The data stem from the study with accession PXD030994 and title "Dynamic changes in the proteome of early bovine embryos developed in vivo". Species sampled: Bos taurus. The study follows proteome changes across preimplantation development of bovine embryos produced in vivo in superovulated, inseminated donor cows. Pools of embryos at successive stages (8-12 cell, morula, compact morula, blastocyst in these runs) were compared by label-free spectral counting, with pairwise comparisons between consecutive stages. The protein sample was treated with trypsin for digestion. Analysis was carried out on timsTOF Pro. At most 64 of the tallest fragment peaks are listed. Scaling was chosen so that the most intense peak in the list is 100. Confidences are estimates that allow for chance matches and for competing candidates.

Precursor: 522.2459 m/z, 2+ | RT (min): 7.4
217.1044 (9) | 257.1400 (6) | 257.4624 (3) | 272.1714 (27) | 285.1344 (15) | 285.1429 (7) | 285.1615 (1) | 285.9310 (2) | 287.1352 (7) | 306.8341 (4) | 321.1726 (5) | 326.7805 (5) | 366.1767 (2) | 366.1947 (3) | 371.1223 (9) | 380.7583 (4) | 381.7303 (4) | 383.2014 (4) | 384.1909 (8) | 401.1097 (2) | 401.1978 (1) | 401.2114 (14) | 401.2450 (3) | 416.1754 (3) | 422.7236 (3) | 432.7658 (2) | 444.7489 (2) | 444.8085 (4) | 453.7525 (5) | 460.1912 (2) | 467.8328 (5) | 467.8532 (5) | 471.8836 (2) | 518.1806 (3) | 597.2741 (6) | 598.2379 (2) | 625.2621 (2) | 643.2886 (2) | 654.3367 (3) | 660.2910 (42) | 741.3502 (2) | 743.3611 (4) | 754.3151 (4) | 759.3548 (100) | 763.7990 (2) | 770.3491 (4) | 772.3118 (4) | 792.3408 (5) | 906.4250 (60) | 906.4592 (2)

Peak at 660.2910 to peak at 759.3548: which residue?
Peak-to-peak difference 99.0638; matches valine (V), residue mass 99.0684.

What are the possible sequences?
HFVSGDEPR [very strong, 99%]

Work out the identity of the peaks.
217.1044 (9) [unknown] | 257.1400 (6) [a2] | 257.4624 (3) [unknown] | 272.1714 (27) [y2] | 285.1344 (15) [b2] | 285.1429 (7) [unknown] | 285.1615 (1) [unknown] | 285.9310 (2) [unknown] | 287.1352 (7) [y5^2] | 306.8341 (4) [unknown] | 321.1726 (5) [unknown] | 326.7805 (5) [unknown] | 366.1767 (2) [unknown] | 366.1947 (3) [b3-H2O] | 371.1223 (9) [unknown] | 380.7583 (4) [unknown] | 381.7303 (4) [unknown] | 383.2014 (4) [y3-H2O] | 384.1909 (8) [y3-NH3] | 401.1097 (2) [unknown] | 401.1978 (1) [unknown] | 401.2114 (14) [y3] | 401.2450 (3) [unknown] | 416.1754 (3) [unknown] | 422.7236 (3) [unknown] | 432.7658 (2) [unknown] | 444.7489 (2) [unknown] | 444.8085 (4) [unknown] | 453.7525 (5) [unknown] | 460.1912 (2) [unknown] | 467.8328 (5) [unknown] | 467.8532 (5) [unknown] | 471.8836 (2) [unknown] | 518.1806 (3) [unknown] | 597.2741 (6) [unknown] | 598.2379 (2) [unknown] | 625.2621 (2) [b6-H2O] | 643.2886 (2) [b6] | 654.3367 (3) [unknown] | 660.2910 (42) [y6] | 741.3502 (2) [y7-H2O] | 743.3611 (4) [unknown] | 754.3151 (4) [b7-H2O] | 759.3548 (100) [y7] | 763.7990 (2) [unknown] | 770.3491 (4) [unknown] | 772.3118 (4) [b7] | 792.3408 (5) [unknown] | 906.4250 (60) [y8] | 906.4592 (2) [unknown]

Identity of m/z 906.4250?
m/z 906.4250 corresponds to y8, i.e. the last 8 residues (FVSGDEPR), charge 1+.